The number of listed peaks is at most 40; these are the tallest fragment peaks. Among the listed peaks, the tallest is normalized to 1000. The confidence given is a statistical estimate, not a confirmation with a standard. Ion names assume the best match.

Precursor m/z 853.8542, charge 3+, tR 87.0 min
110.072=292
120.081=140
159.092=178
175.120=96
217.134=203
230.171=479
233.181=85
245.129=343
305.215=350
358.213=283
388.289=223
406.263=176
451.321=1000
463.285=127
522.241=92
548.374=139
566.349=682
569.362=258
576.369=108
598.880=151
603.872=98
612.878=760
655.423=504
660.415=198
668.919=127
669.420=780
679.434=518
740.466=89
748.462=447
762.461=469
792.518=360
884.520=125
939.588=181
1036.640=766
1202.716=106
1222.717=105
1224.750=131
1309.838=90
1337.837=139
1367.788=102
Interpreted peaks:
ion	m/z
y1 +K[TMTpro]	451.321
y2 +D	566.349
y3 +I	679.434
y4 +L	792.518
y5 +F	939.588
y6 +P	1036.640
y7 +W	1222.717
b1 +[TMTpro]-T	406.263
b2 +G	463.285
b3 +I	576.369
b5²⁺ +K[TMTpro]E	569.362
b6 +S	1224.750
b6²⁺	612.878
b7 +L	1337.837
b7²⁺	669.420
b8²⁺ +W	762.461
b10²⁺ +PF	884.520
b6-H2O²⁺	603.872
b7-H2O²⁺	660.415
a3	548.374
a7	1309.838
internal PF-CO	217.134
internal PF	245.129
internal PFL	358.213
imm. F	120.081
imm. W	159.092
intact tag	305.215
Plausible peptides:
* [TMTpro]-TGIK[TMTpro]ESLWPFLIDK[TMTpro], probability 99%
PTMs: a TMTpro tag on the N-terminus, a TMTpro tag on K4 and a TMTpro tag on K14
Chemical formula: C103[13C]21H198N20[15N]6O30
Calculated mass: 2558.5294 Da
Mass error: +4.4 ppm
Matched intensity: 76%
Backbone bonds with an ion: 12 of 13
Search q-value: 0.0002
Taxon: Mus musculus
Observed mass: 2558.541 Da
Stretches of unproven order: K4-E5

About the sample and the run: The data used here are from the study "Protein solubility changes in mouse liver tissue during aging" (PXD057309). Sample source (organism): Mus musculus. The study examines how protein solubility changes in mouse liver with age, profiling soluble and insoluble (insolubilome) protein fractions. Liver tissue fractions from mice of different ages were TMT 18-plex labelled, pooled and fractionated, so each run holds all conditions. Sample conditions: run type: fraction series; material: liver; fraction: 22. Cleaved with trypsin. Instrument = Orbitrap Exploris 480; fragmentation = HCD.